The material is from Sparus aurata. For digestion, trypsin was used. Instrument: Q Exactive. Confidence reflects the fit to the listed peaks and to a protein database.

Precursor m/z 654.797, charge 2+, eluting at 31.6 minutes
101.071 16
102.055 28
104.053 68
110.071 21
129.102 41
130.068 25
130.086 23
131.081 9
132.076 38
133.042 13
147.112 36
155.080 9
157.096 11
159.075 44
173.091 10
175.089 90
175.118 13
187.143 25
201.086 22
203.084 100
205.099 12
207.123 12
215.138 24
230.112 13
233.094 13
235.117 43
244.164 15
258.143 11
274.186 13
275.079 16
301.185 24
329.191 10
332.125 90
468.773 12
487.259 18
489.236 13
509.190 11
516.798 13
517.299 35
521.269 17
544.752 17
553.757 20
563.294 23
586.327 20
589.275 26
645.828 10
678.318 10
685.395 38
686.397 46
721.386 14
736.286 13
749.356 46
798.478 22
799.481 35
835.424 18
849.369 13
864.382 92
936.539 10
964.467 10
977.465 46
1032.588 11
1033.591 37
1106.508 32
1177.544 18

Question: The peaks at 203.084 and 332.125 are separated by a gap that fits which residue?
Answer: The spacing of 129.041 matches glutamate (E), whose residue mass is 129.043.

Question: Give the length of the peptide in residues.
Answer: 11 residues in total.

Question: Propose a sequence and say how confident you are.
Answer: MAEIDADRMEK
Chance of being right: 0.99

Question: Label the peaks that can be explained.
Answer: {"147.11": "y1", "563.29": "y4", "678.32": "y5", "749.36": "y6", "864.38": "y7", "977.47": "y8", "489.24": "y8 2+", "1106.51": "y9", "553.76": "y9 2+", "1177.54": "y10", "589.28": "y10 2+", "203.08": "b2", "332.13": "b3", "129.10": "y1-H2O", "130.09": "y1-NH3", "258.14": "y2-H2O", "544.75": "y9-H2O 2+", "175.09": "a2", "173.09": "internal-AE-CO", "201.09": "internal-AE", "102.06": "immonium E", "104.05": "immonium M"}
Probable second peptide in the scan: NC[Carbamidomethyl]PHIVVGTPGR/2 at m/z 653.84, with y1 175.12, b2 275.08, y3 329.19, y5 487.26, b4 509.19, y6 586.33, y7 685.40, y8 798.48, y10 1032.59